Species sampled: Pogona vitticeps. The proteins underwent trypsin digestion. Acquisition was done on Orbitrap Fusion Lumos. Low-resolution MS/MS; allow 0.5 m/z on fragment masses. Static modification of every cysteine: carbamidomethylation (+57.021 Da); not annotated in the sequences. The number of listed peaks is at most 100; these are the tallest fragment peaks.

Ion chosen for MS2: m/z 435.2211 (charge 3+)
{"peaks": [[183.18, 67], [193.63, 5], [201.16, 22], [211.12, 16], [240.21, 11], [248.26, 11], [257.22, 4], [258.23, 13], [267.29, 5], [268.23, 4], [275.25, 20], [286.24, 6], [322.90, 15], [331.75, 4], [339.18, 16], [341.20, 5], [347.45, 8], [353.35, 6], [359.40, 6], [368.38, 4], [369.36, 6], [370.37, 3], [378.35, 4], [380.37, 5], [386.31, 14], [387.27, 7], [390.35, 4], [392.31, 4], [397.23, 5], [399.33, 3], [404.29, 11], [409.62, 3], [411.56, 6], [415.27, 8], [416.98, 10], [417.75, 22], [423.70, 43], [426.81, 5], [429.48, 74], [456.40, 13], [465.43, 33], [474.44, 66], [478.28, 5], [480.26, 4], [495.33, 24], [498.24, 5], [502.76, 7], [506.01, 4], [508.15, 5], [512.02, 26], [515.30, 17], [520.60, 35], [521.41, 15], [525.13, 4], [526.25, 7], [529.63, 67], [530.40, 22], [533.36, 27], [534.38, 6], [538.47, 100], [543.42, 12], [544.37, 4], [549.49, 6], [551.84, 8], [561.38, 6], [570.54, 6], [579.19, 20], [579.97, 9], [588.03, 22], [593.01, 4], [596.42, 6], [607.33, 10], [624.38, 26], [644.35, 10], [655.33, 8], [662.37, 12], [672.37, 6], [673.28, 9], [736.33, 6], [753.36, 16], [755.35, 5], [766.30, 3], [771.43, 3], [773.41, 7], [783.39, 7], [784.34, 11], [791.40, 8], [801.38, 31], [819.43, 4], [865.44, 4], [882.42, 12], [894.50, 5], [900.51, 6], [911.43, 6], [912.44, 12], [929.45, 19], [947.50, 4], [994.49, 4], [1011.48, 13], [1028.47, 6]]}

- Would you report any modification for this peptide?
  None.

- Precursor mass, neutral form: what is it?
  (m/z − 1.00728) × 3 = 1302.641 Da.

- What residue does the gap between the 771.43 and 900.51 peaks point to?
  The match is glutamate (E): gap 129.08, residue mass 129.04.

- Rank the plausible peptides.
  1. EVQREEEEKK	near certain, 99%

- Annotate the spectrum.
  538.47: y(8)(2+); 429.48: p-H2O(3+); 474.44: y(7)(2+); 465.43: y(7)-H2O(2+); 533.36: y(4); 495.33: b(4)-H2O; 588.03: y(9)(2+); 201.16: a(2); 275.25: y(2); 515.30: b(8)(2+) or y(4)-H2O; 211.12: b(2)-H2O; 339.18: b(3)-H2O; 753.36: b(6)-H2O; 386.31: b(6)(2+) or y(3)-H2O; 1011.48: b(8)-H2O; 662.37: y(5); 882.42: b(7)-H2O; 404.29: y(3); 791.40: y(6); 900.51: b(7); 534.38: y(4) isotope; 331.75: y(5)(2+); 947.50: y(7); 771.43: b(6)

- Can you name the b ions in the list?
  b6 and b7.